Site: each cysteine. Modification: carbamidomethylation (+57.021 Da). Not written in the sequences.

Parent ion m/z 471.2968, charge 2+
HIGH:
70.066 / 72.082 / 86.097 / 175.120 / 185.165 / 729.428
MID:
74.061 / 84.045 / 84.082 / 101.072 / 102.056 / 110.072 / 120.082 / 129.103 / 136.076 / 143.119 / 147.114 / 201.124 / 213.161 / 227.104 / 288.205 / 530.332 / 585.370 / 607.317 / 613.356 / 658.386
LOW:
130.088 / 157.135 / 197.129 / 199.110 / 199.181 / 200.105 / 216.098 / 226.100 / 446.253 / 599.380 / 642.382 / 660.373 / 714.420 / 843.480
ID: VIAQLEIR - 0.98
PTMs: none
Molecular formula: C42H76N12O12
Backbone bonds with an ion: 5 of 7
Species: Homo sapiens
Observed mass: 940.579 Da
Stretches of unproven order: V1-I2, L5-E6
Explained peaks: 72.082 imm(V), 84.045 imm(E-H2O), 86.097 imm(L/I), 101.072 imm(Q), 102.056 imm(E), 175.120 y1, 185.165 a2, 200.105 internal AQ, 213.161 b2, 288.205 y2, 530.332 y4, 658.386 y5, 729.428 y6

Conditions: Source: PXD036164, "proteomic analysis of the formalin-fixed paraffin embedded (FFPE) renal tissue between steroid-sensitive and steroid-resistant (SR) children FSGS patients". Sample from Homo sapiens. Recorded for this sample: material: kidney biopsy, formalin-fixed paraffin-embedded; clinical group: focal segmental glomerulosclerosis (children). The proteins underwent trypsin digestion. The instrument in this experiment was Q Exactive HF; ions were fragmented by HCD.